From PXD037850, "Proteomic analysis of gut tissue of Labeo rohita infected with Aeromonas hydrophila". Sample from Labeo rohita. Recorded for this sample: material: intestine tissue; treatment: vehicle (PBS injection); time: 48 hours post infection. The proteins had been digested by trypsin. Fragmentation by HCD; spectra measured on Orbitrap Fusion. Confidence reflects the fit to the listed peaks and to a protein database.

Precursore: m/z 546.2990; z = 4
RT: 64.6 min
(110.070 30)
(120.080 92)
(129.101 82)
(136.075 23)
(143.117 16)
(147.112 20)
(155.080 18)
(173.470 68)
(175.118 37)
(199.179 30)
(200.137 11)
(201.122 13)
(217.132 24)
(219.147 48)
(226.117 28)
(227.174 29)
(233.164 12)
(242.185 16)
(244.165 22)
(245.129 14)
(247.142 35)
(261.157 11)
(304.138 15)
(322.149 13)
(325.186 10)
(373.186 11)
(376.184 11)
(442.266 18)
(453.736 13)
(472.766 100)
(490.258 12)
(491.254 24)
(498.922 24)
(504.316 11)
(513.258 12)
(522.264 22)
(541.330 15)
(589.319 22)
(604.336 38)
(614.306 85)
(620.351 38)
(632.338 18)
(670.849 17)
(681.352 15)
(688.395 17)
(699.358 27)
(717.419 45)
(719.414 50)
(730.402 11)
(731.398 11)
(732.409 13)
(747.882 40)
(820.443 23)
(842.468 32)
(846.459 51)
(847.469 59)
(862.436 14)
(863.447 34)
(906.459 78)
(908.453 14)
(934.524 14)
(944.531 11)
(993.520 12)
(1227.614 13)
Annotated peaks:
| m/z | ion |
|---|---|
| 110.070 | imm(H) |
| 120.080 | imm(F) |
| 136.075 | imm(Y) |
| 175.118 | y1 |
| 304.138 | int(PSH-18) |
| 322.149 | int(PSH) |
| 325.186 | b3-18 |
| 442.266 | b4 |
| 453.736 | y7^2 |
| 498.922 | y13^3 |
| 513.258 | y8-18^2 |
| 522.264 | y8^2 |
| 541.330 | b5 |
| 614.306 | y10^2 |
| 670.849 | y11^2 |
| 681.352 | y5 |
| 688.395 | b6 |
| 699.358 | y12^2 |
| 747.882 | y13^2 |
| 842.468 | b8 |
| 862.436 | y15-17^2 |
| 906.459 | y7 |
| 1227.614 | y10 |
Interpretation: VDKVVFPGLPSHPQYELTR (prob. 0.99)
Mods: none
Elemental formula: C101H156N26O28
Theoretical neutral mass: 2181.1582 Da
Precursor mass error: +4.0 ppm
Matched intensity: 37%
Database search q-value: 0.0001
Measured neutral mass: 2181.167 Da
Order taken from the database: V1-V4, P10-S11, P13-Q14, Y15-T18
Further peaks fit a co-eluting peptide: VFELLTNTR, 2+, precursor 546.81. Ions: b2 247.142, b3 376.184, y4 491.254, y5 604.336, y6 717.419, y7 846.459